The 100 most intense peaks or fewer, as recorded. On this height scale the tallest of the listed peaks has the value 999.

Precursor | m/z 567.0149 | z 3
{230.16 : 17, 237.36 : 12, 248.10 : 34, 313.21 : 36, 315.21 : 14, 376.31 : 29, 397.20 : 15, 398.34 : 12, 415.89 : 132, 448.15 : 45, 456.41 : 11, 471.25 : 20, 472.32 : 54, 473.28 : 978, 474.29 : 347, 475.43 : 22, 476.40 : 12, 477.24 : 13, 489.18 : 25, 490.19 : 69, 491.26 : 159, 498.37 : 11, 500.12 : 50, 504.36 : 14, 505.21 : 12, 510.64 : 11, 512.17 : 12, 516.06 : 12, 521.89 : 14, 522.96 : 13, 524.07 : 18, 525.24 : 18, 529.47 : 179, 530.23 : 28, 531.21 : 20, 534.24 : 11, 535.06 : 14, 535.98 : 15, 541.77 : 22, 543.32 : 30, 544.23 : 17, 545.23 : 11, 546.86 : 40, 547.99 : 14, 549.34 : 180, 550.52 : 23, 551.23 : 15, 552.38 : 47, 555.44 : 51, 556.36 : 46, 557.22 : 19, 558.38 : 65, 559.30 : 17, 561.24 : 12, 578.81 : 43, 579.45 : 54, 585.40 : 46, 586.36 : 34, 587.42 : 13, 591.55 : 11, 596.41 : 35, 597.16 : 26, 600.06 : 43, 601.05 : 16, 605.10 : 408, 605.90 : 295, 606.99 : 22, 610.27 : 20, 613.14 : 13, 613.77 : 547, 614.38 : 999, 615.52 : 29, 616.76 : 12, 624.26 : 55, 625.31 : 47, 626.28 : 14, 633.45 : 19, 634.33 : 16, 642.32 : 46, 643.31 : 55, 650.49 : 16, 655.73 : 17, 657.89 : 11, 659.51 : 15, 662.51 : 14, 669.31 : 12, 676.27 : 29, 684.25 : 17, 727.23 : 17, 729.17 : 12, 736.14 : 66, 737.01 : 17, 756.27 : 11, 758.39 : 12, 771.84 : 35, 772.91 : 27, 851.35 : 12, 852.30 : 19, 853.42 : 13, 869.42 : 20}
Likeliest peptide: EVWQVNLK[TMT6plex]PK[TMT6plex] (0.99)
Modified residues: a TMT 6/10/11-plex tag on K8 and a TMT 6/10/11-plex tag on K10
Share of listed intensity explained: 46%
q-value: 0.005
Protein's organism: Homo sapiens
Peak identities:
* 376.31 = y1
* 415.89 = y3++
* 473.28 = y2
* 474.29 = y2 iso1
* 491.26 = y8+++
* 529.47 = y5++
* 543.32 = b4
* 605.10 = b8-H2O++
* 613.77 = b8++
* 642.32 = b5
* 736.14 = y8++
* 869.42 = b7

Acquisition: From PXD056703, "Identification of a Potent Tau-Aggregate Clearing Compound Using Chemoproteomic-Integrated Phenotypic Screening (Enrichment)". Source organism: Homo sapiens. Sample details: strain: SH-SY5Y; material: cell lysate; extract: streptavidin enrichment of probe-labelled proteins. Digestion protease: trypsin. The measurements used Orbitrap Fusion Lumos as the mass spectrometer and CID for fragmentation. Low-resolution MS/MS; allow 0.5 m/z on fragment masses.